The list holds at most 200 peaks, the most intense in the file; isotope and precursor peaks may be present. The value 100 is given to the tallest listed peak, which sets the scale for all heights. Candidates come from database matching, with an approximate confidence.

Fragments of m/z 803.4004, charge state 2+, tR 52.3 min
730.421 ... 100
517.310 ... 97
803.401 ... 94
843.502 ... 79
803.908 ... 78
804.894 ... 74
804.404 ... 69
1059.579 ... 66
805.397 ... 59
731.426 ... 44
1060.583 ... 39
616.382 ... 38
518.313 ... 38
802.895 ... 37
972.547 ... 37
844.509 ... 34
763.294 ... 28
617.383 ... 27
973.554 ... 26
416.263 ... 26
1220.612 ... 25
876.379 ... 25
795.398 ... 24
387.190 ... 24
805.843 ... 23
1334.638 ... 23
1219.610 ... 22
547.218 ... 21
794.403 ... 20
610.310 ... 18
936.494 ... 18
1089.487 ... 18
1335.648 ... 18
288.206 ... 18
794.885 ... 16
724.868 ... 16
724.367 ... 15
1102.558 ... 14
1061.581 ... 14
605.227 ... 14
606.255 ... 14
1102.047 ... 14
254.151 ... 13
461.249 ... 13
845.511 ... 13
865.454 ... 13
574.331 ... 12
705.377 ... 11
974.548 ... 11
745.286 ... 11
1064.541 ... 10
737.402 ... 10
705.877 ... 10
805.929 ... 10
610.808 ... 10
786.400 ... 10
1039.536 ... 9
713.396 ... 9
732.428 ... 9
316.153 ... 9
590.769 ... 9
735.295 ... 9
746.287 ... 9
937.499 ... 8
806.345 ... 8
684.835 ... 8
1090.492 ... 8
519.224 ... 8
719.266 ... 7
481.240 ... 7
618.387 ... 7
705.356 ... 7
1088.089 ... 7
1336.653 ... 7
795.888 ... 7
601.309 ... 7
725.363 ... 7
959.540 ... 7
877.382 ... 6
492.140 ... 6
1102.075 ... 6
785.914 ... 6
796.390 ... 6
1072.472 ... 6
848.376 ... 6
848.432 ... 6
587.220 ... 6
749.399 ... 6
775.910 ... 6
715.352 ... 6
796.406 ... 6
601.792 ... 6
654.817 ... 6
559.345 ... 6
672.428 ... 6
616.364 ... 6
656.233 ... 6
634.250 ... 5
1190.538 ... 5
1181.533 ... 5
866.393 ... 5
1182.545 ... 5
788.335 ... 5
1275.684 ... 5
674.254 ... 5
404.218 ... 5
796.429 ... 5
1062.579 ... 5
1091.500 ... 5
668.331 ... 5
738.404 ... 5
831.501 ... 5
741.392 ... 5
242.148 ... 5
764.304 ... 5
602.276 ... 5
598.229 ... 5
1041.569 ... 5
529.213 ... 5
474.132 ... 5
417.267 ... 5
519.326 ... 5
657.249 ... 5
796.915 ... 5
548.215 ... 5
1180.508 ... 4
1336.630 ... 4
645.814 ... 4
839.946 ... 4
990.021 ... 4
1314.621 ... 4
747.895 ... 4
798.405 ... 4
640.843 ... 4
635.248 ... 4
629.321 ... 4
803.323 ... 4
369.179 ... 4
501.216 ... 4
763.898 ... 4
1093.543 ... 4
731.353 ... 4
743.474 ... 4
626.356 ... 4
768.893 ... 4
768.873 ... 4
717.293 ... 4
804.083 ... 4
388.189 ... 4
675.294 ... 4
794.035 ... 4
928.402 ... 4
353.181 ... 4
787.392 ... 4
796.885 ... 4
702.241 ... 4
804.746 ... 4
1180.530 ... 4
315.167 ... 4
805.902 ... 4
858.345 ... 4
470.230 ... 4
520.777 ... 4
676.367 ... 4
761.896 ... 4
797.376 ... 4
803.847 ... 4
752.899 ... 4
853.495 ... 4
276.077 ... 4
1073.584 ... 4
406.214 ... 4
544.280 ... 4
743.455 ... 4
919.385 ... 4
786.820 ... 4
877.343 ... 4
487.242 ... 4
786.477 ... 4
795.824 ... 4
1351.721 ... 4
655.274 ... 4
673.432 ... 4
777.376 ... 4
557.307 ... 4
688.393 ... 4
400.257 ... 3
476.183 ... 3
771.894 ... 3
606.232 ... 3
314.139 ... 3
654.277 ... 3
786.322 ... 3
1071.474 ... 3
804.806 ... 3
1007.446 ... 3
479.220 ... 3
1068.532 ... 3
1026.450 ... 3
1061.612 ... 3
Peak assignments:
* 288.206 = y2 +IR
* 416.263 = y3 +Q
* 517.310 = y4 +T
* 616.382 = y5 +V
* 730.421 = y6 +N
* 843.502 = y7 +L
* 972.547 = y8 +E
* 1059.579 = y9 +S
* 1219.610 = y10 +C[Carbamidomethyl]
* 610.310 = y10++
* 1334.638 = y11 +D
* 724.367 = y12++ +L
* 387.190 = b4
* 547.218 = b5 +C[Carbamidomethyl]
* 634.250 = b6 +S
* 763.294 = b7 +E
* 876.379 = b8 +L
* 1089.487 = b10 +NV
* 1190.538 = b11 +T
* 713.396 = y6-NH3
* 1041.569 = y9-H2O
* 601.309 = y10-H2O++
* 601.792 = y10-NH3++
* 254.151 = b3-H2O
* 369.179 = b4-H2O
* 529.213 = b5-H2O
* 745.286 = b7-H2O
* 1071.474 = b10-H2O
* 1072.472 = b10-NH3
* 519.224 = a5
* 606.255 = a6
* 735.295 = a7
* 794.885 = parent-NH3++
* 803.401 = parent++
* 242.148 = QI internal
* 315.167 = NVT internal
* 316.153 = SLD internal
* 476.183 = SLDC[Carbamidomethyl] internal
* 492.140 = DC[Carbamidomethyl]SE internal
* 417.267 = y3 M+1
* 518.313 = y4 M+1
* 610.808 = y10++ M+1
* 617.383 = y5 M+1
* 618.387 = y5 M+2
* 635.248 = b6 M+1
* 724.868 = y12++ M+1
* 725.363 = y12++ M+2
* 731.426 = y6 M+1
* 732.428 = y6 M+2
* 746.287 = b7-H2O M+1
* 764.304 = b7 M+1
* 803.908 = parent++ M+1
* 804.404 = parent++ M+2
* 844.509 = y7 M+1
* 845.511 = y7 M+2
* 877.382 = b8 M+1
* 973.554 = y8 M+1
* 1060.583 = y9 M+1
* 1061.581 = y9 M+2
* 1062.579 = y9 M+3
* 1090.492 = b10 M+1
* 1091.500 = b10 M+2
* 1220.612 = y10 M+1
* 1335.648 = y11 M+1
* 1336.653 = y11 M+2
First choice: ASLDC[Carbamidomethyl]SELNVTQIR (0.99)
Modified residues: carbamidomethylation on C5 | Calculated monoisotopic mass: 1604.7828 Da | Precursor error: +2.1 ppm | Cleavages seen: 11 of 13 | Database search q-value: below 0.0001 | Measured neutral mass: 1604.786 Da | Stretches of unproven order: A1-S2, I13-R14

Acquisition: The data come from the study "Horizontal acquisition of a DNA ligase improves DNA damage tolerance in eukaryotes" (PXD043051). Organism(s): Adineta vaga. Experimental condition: material: whole animal soluble protein extract. Digestion enzyme: trypsin. The instrument was timsTOF Pro.